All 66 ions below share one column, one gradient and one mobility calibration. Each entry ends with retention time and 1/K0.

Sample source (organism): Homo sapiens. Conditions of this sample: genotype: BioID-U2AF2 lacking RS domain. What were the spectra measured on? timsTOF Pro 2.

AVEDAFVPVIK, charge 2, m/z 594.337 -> 1/K0 0.945, RT 71.3 min
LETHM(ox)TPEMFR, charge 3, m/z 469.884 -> 1/K0 0.807, RT 44.4 min
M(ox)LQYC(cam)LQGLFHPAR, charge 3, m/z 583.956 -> 1/K0 0.881, RT 73.0 min
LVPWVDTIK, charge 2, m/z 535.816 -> 1/K0 0.891, RT 72.7 min
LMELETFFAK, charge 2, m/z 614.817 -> 1/K0 0.955, RT 85.1 min
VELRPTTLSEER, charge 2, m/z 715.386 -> 1/K0 1.031, RT 45.3 min
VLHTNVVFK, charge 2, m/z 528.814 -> 1/K0 0.928, RT 42.4 min
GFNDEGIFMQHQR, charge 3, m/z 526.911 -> 1/K0 0.856, RT 56.5 min
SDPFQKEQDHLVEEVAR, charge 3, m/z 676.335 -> 1/K0 0.954, RT 59.1 min
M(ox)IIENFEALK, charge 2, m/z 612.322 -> 1/K0 0.989, RT 66.3 min
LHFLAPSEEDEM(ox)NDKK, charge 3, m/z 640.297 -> 1/K0 0.932, RT 42.7 min
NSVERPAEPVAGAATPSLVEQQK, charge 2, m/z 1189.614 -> 1/K0 1.272, RT 54.8 min
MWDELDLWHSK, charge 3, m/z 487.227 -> 1/K0 0.828, RT 77.5 min
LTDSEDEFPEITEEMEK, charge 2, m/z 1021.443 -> 1/K0 1.149, RT 76.0 min
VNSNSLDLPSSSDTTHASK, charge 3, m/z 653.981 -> 1/K0 0.944, RT 43.1 min
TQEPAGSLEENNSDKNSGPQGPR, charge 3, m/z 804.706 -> 1/K0 0.960, RT 33.9 min
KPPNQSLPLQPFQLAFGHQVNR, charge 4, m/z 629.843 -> 1/K0 0.921, RT 76.2 min
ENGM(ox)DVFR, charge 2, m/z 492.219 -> 1/K0 0.853, RT 40.8 min
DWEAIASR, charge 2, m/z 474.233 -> 1/K0 0.830, RT 54.8 min
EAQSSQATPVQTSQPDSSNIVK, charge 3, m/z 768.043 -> 1/K0 0.935, RT 47.6 min
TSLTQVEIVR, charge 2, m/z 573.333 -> 1/K0 0.914, RT 58.1 min
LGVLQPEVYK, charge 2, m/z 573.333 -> 1/K0 0.954, RT 60.1 min
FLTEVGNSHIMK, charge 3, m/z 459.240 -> 1/K0 0.807, RT 53.0 min
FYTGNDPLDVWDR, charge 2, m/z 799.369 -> 1/K0 1.065, RT 80.5 min
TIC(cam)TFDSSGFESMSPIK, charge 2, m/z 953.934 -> 1/K0 1.139, RT 79.5 min
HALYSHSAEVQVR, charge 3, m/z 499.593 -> 1/K0 0.871, RT 30.3 min
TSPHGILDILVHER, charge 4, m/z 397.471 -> 1/K0 0.787, RT 70.9 min
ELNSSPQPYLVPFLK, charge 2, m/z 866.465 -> 1/K0 1.105, RT 87.3 min
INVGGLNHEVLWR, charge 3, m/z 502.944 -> 1/K0 0.836, RT 65.8 min
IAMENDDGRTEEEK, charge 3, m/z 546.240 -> 1/K0 0.851, RT 29.3 min
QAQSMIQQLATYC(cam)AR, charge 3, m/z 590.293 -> 1/K0 0.874, RT 70.2 min
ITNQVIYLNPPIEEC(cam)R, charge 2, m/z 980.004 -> 1/K0 1.174, RT 74.0 min
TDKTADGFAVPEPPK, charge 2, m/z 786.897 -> 1/K0 1.060, RT 53.4 min
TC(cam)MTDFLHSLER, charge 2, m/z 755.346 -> 1/K0 1.089, RT 76.4 min
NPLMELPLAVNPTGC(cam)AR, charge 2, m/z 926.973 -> 1/K0 1.159, RT 85.8 min
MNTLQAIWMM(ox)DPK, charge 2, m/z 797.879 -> 1/K0 1.074, RT 83.6 min
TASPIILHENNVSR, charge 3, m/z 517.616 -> 1/K0 0.858, RT 44.7 min
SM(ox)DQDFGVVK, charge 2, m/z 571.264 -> 1/K0 0.919, RT 44.3 min
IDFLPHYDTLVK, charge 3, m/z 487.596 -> 1/K0 0.878, RT 75.6 min
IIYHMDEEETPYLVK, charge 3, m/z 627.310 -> 1/K0 0.927, RT 64.2 min
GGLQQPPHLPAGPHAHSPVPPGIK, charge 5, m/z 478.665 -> 1/K0 0.885, RT 52.9 min
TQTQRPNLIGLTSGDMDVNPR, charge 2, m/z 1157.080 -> 1/K0 1.251, RT 65.7 min
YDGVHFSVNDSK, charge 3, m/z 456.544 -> 1/K0 0.796, RT 45.8 min
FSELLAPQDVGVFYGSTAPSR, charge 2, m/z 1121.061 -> 1/K0 1.237, RT 87.1 min
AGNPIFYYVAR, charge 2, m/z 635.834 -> 1/K0 0.942, RT 72.3 min
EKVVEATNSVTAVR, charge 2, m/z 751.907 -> 1/K0 1.035, RT 39.0 min
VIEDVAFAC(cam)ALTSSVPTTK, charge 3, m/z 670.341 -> 1/K0 0.972, RT 83.8 min
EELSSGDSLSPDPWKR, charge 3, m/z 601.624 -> 1/K0 0.874, RT 57.7 min
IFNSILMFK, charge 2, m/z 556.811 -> 1/K0 0.889, RT 83.2 min
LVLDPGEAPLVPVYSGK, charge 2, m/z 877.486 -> 1/K0 1.121, RT 83.4 min
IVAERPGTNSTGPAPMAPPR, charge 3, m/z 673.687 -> 1/K0 0.918, RT 45.8 min
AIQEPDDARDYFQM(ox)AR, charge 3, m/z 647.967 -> 1/K0 0.897, RT 56.9 min
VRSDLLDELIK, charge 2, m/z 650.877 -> 1/K0 1.005, RT 74.3 min
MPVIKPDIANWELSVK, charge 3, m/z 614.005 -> 1/K0 0.917, RT 80.9 min
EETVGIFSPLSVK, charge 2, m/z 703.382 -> 1/K0 1.008, RT 78.8 min
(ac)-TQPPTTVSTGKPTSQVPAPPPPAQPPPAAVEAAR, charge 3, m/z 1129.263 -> 1/K0 1.187, RT 68.6 min
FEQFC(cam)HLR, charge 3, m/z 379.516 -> 1/K0 0.731, RT 42.1 min
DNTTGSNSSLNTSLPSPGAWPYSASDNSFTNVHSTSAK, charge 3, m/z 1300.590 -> 1/K0 1.181, RT 78.3 min
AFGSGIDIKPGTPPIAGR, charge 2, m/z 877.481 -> 1/K0 1.158, RT 64.2 min
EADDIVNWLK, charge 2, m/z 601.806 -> 1/K0 0.924, RT 78.8 min
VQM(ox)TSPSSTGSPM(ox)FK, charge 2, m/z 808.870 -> 1/K0 1.049, RT 37.2 min
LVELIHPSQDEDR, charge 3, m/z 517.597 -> 1/K0 0.857, RT 51.5 min
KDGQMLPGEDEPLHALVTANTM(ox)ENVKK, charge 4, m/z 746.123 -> 1/K0 1.002, RT 62.5 min
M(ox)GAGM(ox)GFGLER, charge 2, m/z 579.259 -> 1/K0 0.914, RT 44.5 min
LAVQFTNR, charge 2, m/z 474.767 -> 1/K0 0.845, RT 47.9 min
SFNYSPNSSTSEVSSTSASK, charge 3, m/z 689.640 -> 1/K0 0.955, RT 47.6 min